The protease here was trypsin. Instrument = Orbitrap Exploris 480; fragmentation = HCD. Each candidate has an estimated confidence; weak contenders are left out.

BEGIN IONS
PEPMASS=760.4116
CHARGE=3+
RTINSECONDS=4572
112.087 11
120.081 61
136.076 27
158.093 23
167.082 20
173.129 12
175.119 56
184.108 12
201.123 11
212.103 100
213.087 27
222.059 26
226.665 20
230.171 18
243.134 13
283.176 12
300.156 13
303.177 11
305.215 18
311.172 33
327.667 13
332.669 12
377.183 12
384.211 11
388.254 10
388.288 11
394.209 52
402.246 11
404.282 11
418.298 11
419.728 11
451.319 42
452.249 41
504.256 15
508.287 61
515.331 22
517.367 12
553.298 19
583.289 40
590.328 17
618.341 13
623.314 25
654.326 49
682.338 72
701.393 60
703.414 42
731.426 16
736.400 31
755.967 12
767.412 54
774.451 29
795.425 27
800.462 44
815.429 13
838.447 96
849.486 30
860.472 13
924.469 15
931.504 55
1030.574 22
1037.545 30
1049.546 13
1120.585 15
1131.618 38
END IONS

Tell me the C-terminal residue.
R (arginine).

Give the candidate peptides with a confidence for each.
[TMTpro]-M[Oxidation]MAIAPNVTVMVGELVGAR
Confidence: fairly confident

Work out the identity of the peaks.
b5 838.447, y7 701.393, y1 175.119, y9 931.504, b4 767.412, b3 654.326, y8 800.462, b4-CH4SO 703.414, b1 452.249, b2 583.289, y11 1131.618, PNV internal 311.172, b5-CH4SO 774.451, y1-NH3 158.093, y10 1030.574, y5 515.331, whole tag 305.215, b3-CH4SO 590.328, b7 1049.546, GEL internal 300.156, imm(R-NH3) 112.087, y3 303.177, y4 402.246

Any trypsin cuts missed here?
It has none.

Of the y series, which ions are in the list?
y1, y3, y4, y5, y7, y8, y9, y10 and y11.